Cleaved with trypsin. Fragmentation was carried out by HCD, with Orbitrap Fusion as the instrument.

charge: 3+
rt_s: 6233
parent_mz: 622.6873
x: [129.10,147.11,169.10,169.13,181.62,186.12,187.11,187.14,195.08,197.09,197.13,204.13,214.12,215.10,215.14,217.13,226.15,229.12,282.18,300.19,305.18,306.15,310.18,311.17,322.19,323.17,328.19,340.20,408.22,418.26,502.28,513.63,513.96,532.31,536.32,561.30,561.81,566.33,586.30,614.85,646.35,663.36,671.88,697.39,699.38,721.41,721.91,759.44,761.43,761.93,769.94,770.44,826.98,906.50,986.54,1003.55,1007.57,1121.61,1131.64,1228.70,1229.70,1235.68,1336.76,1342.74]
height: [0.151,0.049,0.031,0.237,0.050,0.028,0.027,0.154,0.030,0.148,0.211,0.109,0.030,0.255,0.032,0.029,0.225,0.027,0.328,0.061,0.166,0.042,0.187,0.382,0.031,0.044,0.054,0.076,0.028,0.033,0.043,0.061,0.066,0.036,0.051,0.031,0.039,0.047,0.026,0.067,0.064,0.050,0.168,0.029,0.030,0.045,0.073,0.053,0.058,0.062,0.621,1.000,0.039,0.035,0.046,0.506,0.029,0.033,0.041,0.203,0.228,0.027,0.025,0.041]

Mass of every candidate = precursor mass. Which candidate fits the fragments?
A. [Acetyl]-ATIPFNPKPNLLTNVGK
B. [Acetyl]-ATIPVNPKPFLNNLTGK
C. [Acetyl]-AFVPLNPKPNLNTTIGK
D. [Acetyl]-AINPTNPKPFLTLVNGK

Final answer: B, [Acetyl]-ATIPVNPKPFLNNLTGK.

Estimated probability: 99%
Marked peaks:
ion	m/z
y1	147.11
y2	204.13
y3	305.18
y4	418.26
y5	532.31
y6	646.35
y7	759.44
y8	906.50
y9	1003.55
y9++	502.28
y10	1131.64
y10++	566.33
y11	1228.70
y11++	614.85
y12	1342.74
y12++	671.88
y13++	721.41
y14++	769.94
y14+++	513.63
b2	215.10
b3	328.19
y1-H2O	129.10
y2-H2O	186.12
y12-NH3++	663.36
y14-NH3++	761.43
b2-H2O	197.09
b3-H2O	310.18
a2	187.11
a3	300.19
internal PV-CO	169.13
internal TI-CO	187.14
internal PV	197.13
internal VN	214.12
internal TI	215.14
internal PK	226.15
internal PVN	311.17
internal NPK	340.20
internal PVNP	408.22
internal PVNPK	536.32
internal PFLNN	586.30
internal PFLNNL	699.38
y14+++ 13C	513.96
y13++ 13C	721.91
y14-NH3++ 13C	761.93
y14++ 13C	770.44
y11 13C	1229.70